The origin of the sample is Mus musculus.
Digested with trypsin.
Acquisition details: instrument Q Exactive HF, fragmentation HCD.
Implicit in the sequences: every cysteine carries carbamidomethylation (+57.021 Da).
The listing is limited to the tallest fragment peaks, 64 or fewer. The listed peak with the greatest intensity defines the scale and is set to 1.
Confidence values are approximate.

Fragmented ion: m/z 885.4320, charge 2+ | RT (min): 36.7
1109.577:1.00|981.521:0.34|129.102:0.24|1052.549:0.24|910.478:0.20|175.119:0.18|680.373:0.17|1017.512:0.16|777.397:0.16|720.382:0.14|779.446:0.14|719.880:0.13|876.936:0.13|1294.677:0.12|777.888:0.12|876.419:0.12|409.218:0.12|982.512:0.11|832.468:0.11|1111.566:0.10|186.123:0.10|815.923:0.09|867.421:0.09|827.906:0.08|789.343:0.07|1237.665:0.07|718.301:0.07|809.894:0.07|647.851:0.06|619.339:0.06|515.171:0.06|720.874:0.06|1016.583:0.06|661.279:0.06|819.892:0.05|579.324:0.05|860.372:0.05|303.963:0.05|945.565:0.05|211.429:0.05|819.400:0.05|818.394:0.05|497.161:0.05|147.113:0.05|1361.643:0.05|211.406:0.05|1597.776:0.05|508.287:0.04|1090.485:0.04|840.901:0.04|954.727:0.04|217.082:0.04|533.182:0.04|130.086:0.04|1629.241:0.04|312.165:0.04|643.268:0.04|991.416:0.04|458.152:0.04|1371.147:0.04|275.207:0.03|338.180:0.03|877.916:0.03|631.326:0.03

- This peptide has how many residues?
  18 residues.

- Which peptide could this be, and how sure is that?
    SEDGSGKGAAMVTAVAYR 99%

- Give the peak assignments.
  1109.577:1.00 y11|981.521:0.34 y9|129.102:0.24 ?|1052.549:0.24 y10|910.478:0.20 y8|175.119:0.18 y1|680.373:0.17 y6|1017.512:0.16 ?|777.397:0.16 y16^2|720.382:0.14 y15^2 13C|779.446:0.14 y7|719.880:0.13 y15^2|876.936:0.13 ?|1294.677:0.12 y13|777.888:0.12 ?|876.419:0.12 prec-H2O^2|409.218:0.12 y3|982.512:0.11 ?|832.468:0.11 ?|1111.566:0.10 ?|186.123:0.10 int GK|815.923:0.09 ?|867.421:0.09 ?|827.906:0.08 ?|789.343:0.07 b9|1237.665:0.07 y12|718.301:0.07 b8|809.894:0.07 ?|647.851:0.06 y13^2|619.339:0.06 y12^2|515.171:0.06 b6-H2O|720.874:0.06 ?|1016.583:0.06 ?|661.279:0.06 b7|819.892:0.05 ?|579.324:0.05 y5|860.372:0.05 b10|303.963:0.05 ?|945.565:0.05 ?|211.429:0.05 ?|819.400:0.05 ?|818.394:0.05 ?|497.161:0.05 ?|147.113:0.05 ?|1361.643:0.05 b15|211.406:0.05 ?|1597.776:0.05 ?|508.287:0.04 y4|1090.485:0.04 b12|840.901:0.04 ?|954.727:0.04 ?|217.082:0.04 b2|533.182:0.04 b6|130.086:0.04 ?|1629.241:0.04 ?|312.165:0.04 ?|643.268:0.04 b7-H2O|991.416:0.04 b11|458.152:0.04 b5-H2O|1371.147:0.04 ?|275.207:0.03 ?|338.180:0.03 y2|877.916:0.03 ?|631.326:0.03 ?

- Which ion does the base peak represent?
  Assignment for m/z 1109.577: y11, i.e. the last 11 residues (GAAMVTAVAYR), charge 1+.

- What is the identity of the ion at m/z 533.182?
  At m/z 533.182: b6, corresponding to the first 6 residues (SEDGSG), charge 1+.